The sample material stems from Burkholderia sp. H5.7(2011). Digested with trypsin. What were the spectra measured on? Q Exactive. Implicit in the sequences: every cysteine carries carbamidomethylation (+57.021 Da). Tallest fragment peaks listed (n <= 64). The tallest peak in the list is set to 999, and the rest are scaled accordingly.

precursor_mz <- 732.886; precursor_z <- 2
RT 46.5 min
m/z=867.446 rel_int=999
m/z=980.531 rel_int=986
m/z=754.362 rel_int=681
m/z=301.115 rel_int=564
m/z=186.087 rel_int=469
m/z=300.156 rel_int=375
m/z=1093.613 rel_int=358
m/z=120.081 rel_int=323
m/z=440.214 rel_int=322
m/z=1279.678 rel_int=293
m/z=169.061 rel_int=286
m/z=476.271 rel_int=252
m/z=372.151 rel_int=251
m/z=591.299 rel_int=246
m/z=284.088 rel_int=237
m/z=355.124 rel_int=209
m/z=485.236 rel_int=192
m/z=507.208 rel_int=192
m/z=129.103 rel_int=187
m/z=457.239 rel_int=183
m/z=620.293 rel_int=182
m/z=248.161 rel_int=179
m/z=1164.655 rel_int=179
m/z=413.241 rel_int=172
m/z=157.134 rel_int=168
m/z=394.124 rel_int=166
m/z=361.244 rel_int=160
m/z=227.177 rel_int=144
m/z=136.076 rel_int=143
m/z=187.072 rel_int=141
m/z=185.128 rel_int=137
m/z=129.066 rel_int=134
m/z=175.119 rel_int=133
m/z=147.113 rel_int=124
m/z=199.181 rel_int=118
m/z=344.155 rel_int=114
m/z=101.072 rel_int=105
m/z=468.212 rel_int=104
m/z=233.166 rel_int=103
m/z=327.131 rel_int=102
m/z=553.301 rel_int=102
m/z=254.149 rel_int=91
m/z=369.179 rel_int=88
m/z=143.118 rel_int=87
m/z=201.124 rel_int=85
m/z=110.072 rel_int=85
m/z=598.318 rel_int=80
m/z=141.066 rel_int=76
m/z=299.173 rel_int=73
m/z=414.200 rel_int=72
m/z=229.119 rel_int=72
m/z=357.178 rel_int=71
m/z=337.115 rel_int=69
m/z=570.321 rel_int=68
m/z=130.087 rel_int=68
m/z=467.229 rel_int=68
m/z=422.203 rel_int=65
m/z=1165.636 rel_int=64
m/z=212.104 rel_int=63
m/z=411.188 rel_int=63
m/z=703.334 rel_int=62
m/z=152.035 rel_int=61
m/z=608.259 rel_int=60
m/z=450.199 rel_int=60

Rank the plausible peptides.
GQDALIIYDDLTK (0.99)

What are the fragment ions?
m/z 101.072: imm(Q)
m/z 129.103: y1-18
m/z 130.087: y1-17
m/z 136.076: imm(Y)
m/z 147.113: y1
m/z 157.134: internal AL-28
m/z 169.061: b2-17
m/z 185.128: internal AL
m/z 186.087: b2
m/z 187.072: internal DA
m/z 199.181: internal LI-28
m/z 201.124: internal DL-28
m/z 227.177: internal LI
m/z 229.119: internal DL
m/z 248.161: y2
m/z 284.088: b3-17
m/z 300.156: internal DAL
m/z 301.115: b3
m/z 344.155: a4
m/z 355.124: b4-17
m/z 361.244: y3
m/z 372.151: b4
m/z 394.124: internal YDD
m/z 413.241: internal DALI
m/z 457.239: a5
m/z 467.229: b5-18
m/z 468.212: b5-17
m/z 476.271: y4
m/z 485.236: b5
m/z 507.208: internal IYDD
m/z 570.321: a6
m/z 591.299: y5
m/z 598.318: b6
m/z 754.362: y6
m/z 867.446: y7
m/z 980.531: y8
m/z 1093.613: y9
m/z 1164.655: y10
m/z 1279.678: y11

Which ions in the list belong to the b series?
b2, b3, b4, b5 and b6.

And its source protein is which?
ATP synthase subunit alpha (atpA, A0AA88ZC54, Burkholderia cepacia), residues 253 to 265 (not unique: other genes encoding it, 1).

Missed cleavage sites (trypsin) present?
No site was missed.